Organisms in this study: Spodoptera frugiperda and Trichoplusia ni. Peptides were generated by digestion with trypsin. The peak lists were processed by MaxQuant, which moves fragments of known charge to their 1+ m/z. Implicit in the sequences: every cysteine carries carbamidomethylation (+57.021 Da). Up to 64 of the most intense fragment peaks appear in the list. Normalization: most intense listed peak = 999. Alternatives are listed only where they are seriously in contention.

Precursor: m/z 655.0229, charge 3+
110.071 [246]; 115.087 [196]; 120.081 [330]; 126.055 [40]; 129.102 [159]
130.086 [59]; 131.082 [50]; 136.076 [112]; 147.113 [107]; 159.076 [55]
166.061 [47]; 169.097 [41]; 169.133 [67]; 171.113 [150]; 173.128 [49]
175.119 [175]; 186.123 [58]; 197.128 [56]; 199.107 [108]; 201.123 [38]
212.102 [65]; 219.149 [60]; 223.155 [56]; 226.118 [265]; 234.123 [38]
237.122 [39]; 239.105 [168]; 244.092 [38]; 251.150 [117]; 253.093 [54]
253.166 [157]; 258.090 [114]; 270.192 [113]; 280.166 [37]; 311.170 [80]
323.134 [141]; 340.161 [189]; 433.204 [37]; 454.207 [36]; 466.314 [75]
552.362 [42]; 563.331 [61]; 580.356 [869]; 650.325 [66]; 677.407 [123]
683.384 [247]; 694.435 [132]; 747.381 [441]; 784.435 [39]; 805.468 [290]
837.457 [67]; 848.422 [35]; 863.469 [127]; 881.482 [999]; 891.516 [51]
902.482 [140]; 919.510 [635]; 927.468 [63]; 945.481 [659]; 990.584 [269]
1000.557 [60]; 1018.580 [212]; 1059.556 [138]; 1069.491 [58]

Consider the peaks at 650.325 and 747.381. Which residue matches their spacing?
They sit 97.056 apart, and that matches proline (P) (residue mass 97.053).

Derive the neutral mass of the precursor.
1962.047 Da, calculated as (m/z − 1.00728) × 3.

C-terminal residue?
R (arginine).

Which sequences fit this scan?
LRPVNPQNVPTPTM(+15.99)NLR, probability 99%

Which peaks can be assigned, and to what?
169.13 = int PV-CO | 171.11 = int PT-CO | 175.12 = y1 | 197.13 = int PV | 199.11 = int PT | 212.10 = int NP | 226.12 = int PQ | 253.17 = b2-NH3 | 270.19 = b2 | 311.17 = int PVN | 340.16 = int NPQ | 454.21 = int NPQN | 466.31 = b4 | 552.36 = a5 | 563.33 = b5-NH3 | 580.36 = b5 | 650.33 = y5 | 677.41 = b6 | 683.38 = y6-CH4SO | 747.38 = y6 | 784.44 = y7-CH4SO | 805.47 = b7 | 848.42 = y7 | 881.48 = y8-CH4SO | 891.52 = a8 | 902.48 = b8-NH3 | 919.51 = b8 | 927.47 = y8-H2O | 945.48 = y8 | 990.58 = a9 | 1018.58 = b9

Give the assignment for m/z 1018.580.
m/z 1018.580 represents b9, namely the first 9 residues (LRPVNPQNV), charge 1+.

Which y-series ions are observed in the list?
y1, y5, y6, y7 and y8.

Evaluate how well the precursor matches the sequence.
m/z calculated: 655.0229. Resulting error: 0.0 ppm.

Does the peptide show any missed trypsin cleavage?
None were missed.